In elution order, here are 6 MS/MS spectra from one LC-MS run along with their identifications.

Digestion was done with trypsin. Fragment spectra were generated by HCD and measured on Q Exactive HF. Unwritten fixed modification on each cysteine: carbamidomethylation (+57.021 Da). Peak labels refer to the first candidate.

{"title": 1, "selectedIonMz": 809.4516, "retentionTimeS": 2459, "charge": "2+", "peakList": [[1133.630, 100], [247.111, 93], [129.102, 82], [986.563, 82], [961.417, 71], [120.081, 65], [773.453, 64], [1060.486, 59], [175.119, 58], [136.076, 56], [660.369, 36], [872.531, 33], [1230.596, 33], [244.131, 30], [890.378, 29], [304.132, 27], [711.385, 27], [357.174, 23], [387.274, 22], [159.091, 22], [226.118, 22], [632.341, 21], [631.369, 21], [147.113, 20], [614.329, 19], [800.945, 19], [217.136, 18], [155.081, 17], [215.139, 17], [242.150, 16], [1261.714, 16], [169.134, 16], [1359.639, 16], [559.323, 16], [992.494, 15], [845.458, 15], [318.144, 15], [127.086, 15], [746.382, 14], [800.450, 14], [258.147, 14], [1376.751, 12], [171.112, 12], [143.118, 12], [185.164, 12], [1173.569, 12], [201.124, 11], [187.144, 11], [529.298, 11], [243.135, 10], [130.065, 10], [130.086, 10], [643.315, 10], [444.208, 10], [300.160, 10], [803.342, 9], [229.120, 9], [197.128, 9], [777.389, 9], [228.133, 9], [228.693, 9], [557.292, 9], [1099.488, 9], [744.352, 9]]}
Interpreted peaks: 120.081 (imm F), 143.118 (internal GL-CO), 171.112 (internal GL), 175.119 (y_1), 187.144 (internal LT-CO), 197.128 (internal LT-H2O), 201.124 (internal LD-CO), 215.139 (internal LT), 229.120 (internal LD), 242.150 (b_3), 244.131 (internal DK), 357.174 (b_4), 387.274 (y_3), 559.323 (y_5), 614.329 (b_6-H2O), 631.369 (y_11++), 632.341 (b_6), 660.369 (y_6), 746.382 (b_7), 773.453 (y_7), 800.450 (precursor-H2O++), 800.945 (precursor-NH3++), 845.458 (b_8), 872.531 (y_8), 986.563 (y_9), 1133.630 (y_10), 1261.714 (y_11), 1376.751 (y_12)
Call: AGLDKFNVLTGDLVR (99%)
Matched intensity: 49%
Measured neutral mass: 1616.889 Da

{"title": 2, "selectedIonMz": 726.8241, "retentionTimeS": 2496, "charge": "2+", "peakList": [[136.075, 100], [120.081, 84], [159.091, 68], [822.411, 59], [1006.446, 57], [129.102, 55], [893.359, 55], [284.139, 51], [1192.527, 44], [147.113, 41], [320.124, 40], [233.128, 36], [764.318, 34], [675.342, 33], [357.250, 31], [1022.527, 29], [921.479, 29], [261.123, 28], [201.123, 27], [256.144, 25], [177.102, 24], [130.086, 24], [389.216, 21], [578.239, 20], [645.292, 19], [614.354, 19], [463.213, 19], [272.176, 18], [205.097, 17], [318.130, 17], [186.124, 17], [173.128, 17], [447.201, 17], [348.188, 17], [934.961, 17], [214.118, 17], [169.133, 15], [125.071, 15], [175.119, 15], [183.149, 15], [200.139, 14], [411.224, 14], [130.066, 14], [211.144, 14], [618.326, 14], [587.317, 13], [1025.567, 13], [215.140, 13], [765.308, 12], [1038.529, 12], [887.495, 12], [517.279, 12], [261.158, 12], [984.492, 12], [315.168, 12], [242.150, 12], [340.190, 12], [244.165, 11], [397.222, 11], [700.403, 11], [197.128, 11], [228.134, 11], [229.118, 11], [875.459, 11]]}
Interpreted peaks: 129.102 (y_1-H2O), 130.086 (y_1-NH3), 136.075 (imm Y), 147.113 (y_1), 159.091 (imm W), 233.128 (a_2), 261.123 (b_2), 348.188 (y_3), 397.222 (internal PWI), 447.201 (b_3), 463.213 (y_4), 578.239 (y_5), 645.292 (y_10++), 764.318 (y_6), 893.359 (y_7), 1006.446 (y_8), 1192.527 (y_9)
Call: YPWIEWDDNSK (99%)
Matched intensity: 41%
Measured neutral mass: 1451.634 Da

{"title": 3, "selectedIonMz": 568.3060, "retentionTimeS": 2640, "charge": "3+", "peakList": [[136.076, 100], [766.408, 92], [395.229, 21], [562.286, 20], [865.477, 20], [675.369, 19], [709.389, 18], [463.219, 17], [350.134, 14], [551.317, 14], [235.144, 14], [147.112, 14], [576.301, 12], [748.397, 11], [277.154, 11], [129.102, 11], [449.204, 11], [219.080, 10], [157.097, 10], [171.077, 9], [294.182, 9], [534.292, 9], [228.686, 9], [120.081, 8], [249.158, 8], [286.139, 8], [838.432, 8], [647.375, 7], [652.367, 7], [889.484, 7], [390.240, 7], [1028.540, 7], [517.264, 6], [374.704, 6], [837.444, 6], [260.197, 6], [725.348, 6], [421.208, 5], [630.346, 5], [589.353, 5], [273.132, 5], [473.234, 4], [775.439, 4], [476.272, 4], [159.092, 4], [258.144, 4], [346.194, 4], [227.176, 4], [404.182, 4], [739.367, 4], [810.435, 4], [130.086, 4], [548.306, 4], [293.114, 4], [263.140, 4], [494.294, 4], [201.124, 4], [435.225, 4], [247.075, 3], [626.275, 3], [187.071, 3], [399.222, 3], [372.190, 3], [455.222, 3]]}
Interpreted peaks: 120.081 (imm F), 129.102 (a_2), 130.086 (y_1-NH3), 136.076 (imm Y), 147.112 (y_1), 157.097 (b_2), 187.071 (internal GE), 201.124 (internal VT), 227.176 (internal IL), 235.144 (internal YV-CO), 258.144 (a_3), 263.140 (internal YV), 277.154 (y_2-NH3), 286.139 (b_3), 293.114 (internal EY), 294.182 (y_2), 346.194 (y_7-H2O++), 350.134 (internal GEY), 374.704 (y_8-H2O++), 390.240 (internal YIL), 395.229 (y_3), 421.208 (a_4), 449.204 (b_4), 463.219 (internal GEYI), 494.294 (y_4), 534.292 (y_5-NH3), 551.317 (y_5), 562.286 (b_5), 647.375 (a_6), 652.367 (y_6), 675.369 (b_6), 709.389 (y_7), 748.397 (y_8-H2O), 766.408 (y_8), 810.435 (a_7), 838.432 (b_7), 865.477 (y_9), 1028.540 (y_10)
Call: VGEYILYVGGTGVTFK (99%)
Matched intensity: 79%
Measured neutral mass: 1701.896 Da

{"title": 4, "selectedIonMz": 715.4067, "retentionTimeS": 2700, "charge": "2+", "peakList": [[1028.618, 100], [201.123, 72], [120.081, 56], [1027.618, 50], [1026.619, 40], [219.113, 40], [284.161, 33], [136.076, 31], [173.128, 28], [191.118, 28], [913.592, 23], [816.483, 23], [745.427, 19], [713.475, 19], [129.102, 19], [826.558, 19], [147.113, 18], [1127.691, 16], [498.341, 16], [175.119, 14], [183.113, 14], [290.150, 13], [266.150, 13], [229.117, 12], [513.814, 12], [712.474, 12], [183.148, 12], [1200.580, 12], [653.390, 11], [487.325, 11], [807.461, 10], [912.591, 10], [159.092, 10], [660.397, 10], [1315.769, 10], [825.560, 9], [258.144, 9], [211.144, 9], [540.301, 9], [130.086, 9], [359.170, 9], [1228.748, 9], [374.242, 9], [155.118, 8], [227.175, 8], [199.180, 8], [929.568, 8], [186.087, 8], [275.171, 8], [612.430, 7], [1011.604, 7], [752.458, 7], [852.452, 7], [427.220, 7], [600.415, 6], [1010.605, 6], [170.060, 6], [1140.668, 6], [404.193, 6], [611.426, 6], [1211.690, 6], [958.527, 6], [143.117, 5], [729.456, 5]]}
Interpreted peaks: 120.081 (imm F), 129.102 (y_1-H2O), 130.086 (y_1-NH3), 147.113 (y_1), 191.118 (a_2), 219.113 (b_2), 258.144 (y_2-NH3), 275.171 (y_2), 290.150 (b_3), 374.242 (y_3), 404.193 (b_4), 427.220 (internal PLSE), 487.325 (y_4), 513.814 (y_9++), 540.301 (internal PLSEI), 600.415 (y_5), 653.390 (internal PLSEIL), 729.456 (y_6), 816.483 (y_7), 929.568 (y_8), 1026.619 (y_9), 1027.618 (y_9 iso1), 1140.668 (y_10), 1211.690 (y_11)
Call: FAANPLSEILVQK (99%)
Matched intensity: 39%
Measured neutral mass: 1428.799 Da

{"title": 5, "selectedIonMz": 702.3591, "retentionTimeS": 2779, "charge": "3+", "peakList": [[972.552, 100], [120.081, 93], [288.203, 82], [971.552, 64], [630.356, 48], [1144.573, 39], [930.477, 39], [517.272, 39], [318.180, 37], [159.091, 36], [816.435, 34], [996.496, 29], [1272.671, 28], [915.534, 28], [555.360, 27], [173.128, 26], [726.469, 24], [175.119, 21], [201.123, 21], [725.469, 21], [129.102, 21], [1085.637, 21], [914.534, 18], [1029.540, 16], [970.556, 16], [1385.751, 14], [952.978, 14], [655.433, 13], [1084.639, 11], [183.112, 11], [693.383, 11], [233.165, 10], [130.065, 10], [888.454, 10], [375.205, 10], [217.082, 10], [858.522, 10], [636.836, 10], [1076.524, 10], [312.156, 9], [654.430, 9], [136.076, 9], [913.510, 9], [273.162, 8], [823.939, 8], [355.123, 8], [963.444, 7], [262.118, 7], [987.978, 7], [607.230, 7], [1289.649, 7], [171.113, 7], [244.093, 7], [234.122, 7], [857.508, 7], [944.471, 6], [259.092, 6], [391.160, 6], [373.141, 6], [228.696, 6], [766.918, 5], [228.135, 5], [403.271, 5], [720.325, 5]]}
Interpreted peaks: 120.081 (imm F), 159.091 (imm W), 173.128 (a_2), 175.119 (y_1), 183.112 (b_2-H2O), 201.123 (b_2), 217.082 (internal SE), 228.135 (internal LN), 234.122 (internal NF-CO), 244.093 (internal EN), 259.092 (internal EE), 262.118 (internal NF), 288.203 (y_2), 312.156 (b_3-H2O), 375.205 (internal NFL), 391.160 (internal ENF), 517.272 (y_4), 630.356 (y_5), 636.836 (y_10++), 693.383 (y_11++), 720.325 (b_6), 766.918 (y_12++), 816.435 (y_6), 823.939 (y_13++), 888.454 (y_14++), 930.477 (y_7), 944.471 (b_8-NH3), 952.978 (y_15++), 987.978 (y_16-NH3++), 996.496 (y_16++), 1029.540 (y_8), 1076.524 (b_9), 1144.573 (y_9), 1272.671 (y_10), 1385.751 (y_11)
Call: LSEENFLKDVNWLNDLR (99%)
Matched intensity: 58%
Measured neutral mass: 2104.055 Da

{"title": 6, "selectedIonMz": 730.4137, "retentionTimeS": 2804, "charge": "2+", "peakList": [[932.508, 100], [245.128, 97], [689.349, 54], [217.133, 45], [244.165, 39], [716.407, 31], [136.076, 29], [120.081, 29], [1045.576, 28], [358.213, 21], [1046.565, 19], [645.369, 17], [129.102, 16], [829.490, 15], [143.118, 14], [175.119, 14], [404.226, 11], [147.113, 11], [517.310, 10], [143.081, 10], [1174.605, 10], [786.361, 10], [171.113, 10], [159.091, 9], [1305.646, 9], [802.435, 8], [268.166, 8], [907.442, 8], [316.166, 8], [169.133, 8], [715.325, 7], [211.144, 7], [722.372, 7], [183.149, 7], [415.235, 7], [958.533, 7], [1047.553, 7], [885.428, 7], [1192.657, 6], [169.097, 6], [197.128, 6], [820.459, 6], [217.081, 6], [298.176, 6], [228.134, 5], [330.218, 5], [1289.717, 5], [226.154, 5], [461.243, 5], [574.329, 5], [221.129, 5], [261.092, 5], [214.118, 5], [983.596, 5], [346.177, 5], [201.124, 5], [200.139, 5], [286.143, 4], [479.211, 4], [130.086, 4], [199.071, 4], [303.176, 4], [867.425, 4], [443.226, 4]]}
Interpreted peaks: 120.081 (imm F), 129.102 (y_1-H2O), 130.086 (y_1-NH3), 136.076 (imm Y), 143.118 (a_2), 147.113 (y_1), 171.113 (b_2), 226.154 (y_2-H2O), 244.165 (y_2), 268.166 (b_3), 298.176 (internal PLS), 316.166 (internal APF), 358.213 (internal PFI), 415.235 (b_4), 461.243 (internal PLSY), 479.211 (internal SYLD), 689.349 (internal PLSYLD), 722.372 (y_6), 932.508 (y_8), 1192.657 (y_10), 1289.717 (y_11)
Call: VAPFIPLSYLDPK (99%)
Matched intensity: 44%
Measured neutral mass: 1458.813 Da